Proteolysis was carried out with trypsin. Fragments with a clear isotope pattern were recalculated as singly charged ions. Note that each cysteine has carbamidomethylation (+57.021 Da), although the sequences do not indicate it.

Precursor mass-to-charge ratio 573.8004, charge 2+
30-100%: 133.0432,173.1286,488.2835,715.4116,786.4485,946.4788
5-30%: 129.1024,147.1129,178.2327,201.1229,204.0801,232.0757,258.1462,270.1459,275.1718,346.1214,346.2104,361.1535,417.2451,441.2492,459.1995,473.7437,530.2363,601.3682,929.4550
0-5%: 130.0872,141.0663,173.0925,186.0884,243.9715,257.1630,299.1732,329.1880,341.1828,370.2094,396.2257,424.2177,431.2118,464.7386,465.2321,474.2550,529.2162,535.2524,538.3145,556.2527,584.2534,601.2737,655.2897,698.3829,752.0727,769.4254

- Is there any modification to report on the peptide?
  No, none to report.

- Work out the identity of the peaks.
  y1 at 147.1129; y2 at 275.1718; y3 at 346.2104; y4 at 417.2451; y5 at 488.2835; y6 at 601.3682; y7 at 715.4116; y8 at 786.4485; y9 at 946.4788; y9(2+) at 473.7437; b2 at 201.1229; b3 at 361.1535; y1-H2O at 129.1024; y1-NH3 at 130.0872; y2-H2O at 257.1630; y2-NH3 at 258.1462; y7-NH3 at 698.3829; y8-NH3 at 769.4254; y9-NH3 at 929.4550; y9-NH3(2+) at 465.2321; a2 at 173.1286; int(AN) at 186.0884; int(CA-CO) at 204.0801; int(CA) at 232.0757; int(ANL) at 299.1732; int(CAN) at 346.1214; int(ANLA) at 370.2094; int(LCAN) at 459.1995; C(cam) immonium at 133.0432

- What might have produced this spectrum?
  SLCANLAAAQK 99%

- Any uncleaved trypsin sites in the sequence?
  The peptide contains none.